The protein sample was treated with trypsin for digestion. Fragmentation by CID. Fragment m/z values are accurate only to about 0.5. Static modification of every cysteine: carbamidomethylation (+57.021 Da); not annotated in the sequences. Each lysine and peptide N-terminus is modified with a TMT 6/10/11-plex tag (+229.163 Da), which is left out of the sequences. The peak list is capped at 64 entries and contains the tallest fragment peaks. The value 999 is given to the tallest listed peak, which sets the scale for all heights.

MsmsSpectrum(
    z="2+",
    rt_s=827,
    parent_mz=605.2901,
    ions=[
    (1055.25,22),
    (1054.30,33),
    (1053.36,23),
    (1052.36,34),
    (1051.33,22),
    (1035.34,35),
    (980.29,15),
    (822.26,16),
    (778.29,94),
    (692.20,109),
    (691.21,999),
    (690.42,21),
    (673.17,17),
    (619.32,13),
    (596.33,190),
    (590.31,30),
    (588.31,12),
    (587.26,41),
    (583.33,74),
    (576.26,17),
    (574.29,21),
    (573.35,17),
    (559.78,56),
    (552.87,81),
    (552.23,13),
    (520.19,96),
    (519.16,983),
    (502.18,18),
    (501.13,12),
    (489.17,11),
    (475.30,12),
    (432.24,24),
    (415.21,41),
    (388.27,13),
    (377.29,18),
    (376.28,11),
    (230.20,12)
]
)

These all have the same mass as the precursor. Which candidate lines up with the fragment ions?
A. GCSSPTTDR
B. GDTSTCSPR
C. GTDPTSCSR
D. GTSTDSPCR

(D)
Ion types: b and y; matched: 1 for A, 4 for B, 3 for C and 9 for D.

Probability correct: 0.99
Peak annotations: b5 = 691.21 | y4 = 519.16 | precursor-H2O++ = 596.33 | b5 isotope = 692.20 | y4 isotope = 520.19 | b6 = 778.29 | y3-NH3 = 415.21 | b8 = 1035.34 | y3 = 432.24 | b4 = 576.26